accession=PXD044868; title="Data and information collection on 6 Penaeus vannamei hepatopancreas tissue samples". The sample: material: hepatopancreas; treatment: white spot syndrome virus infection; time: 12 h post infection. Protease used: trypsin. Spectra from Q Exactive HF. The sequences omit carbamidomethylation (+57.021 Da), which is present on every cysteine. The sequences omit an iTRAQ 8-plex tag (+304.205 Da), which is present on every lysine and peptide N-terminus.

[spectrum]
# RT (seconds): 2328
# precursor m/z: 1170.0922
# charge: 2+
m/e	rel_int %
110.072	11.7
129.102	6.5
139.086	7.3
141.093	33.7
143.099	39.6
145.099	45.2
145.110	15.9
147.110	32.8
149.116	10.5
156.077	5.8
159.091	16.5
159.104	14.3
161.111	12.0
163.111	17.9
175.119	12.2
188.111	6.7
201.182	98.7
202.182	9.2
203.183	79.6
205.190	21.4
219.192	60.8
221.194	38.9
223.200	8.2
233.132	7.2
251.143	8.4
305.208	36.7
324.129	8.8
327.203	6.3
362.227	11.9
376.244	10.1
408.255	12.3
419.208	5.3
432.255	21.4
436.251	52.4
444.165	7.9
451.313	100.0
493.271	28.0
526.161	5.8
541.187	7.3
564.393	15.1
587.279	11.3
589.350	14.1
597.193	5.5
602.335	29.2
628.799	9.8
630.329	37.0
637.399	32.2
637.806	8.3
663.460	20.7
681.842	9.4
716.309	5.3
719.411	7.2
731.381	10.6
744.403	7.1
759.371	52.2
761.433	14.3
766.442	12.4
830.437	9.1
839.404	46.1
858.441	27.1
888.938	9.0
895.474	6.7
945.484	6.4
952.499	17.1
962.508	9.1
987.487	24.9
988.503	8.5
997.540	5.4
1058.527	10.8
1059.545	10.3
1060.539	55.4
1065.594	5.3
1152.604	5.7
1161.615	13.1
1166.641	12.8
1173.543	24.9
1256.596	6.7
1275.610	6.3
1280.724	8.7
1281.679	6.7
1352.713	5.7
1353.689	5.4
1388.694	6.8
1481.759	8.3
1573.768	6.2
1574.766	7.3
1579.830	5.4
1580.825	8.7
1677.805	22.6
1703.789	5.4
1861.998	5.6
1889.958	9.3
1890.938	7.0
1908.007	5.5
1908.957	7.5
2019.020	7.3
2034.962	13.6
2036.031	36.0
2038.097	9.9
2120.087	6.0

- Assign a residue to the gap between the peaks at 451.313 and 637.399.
  A gap of 186.086 fits tryptophan (W), residue mass 186.079.

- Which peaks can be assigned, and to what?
  451.313 y(1)
436.251 b(1)
759.371 b(4)
630.329 b(3)
637.399 y(2)
602.335 a(3)
493.271 b(2)
858.441 b(5)
1173.543 b(8)
987.487 b(6)
952.499 y(5)
159.091 imm(W)
1166.641 y(7)
766.442 y(3)
408.255 a(1)
110.072 imm(H)
587.279 b(8) 2+
1058.527 b(7)
731.381 a(4)
628.799 b(9)-H2O 2+
324.129 internal GHE
1580.825 y(11)
637.806 b(9) 2+
1481.759 y(10)
1574.766 b(12) iso1
1281.679 y(8)
1256.596 b(9)-H2O
895.474 y(4)
1573.768 b(12)
1352.713 y(9)
1065.594 y(6)

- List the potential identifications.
  #1 MGHEVEADTLGEEWK, 99%

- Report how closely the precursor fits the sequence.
  Calculated m/z 1170.0935 implies an error of -1.1 ppm.

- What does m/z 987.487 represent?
  For m/z 987.487, the assignment is b(6): the first 6 residues (MGHEVE), charge 1+.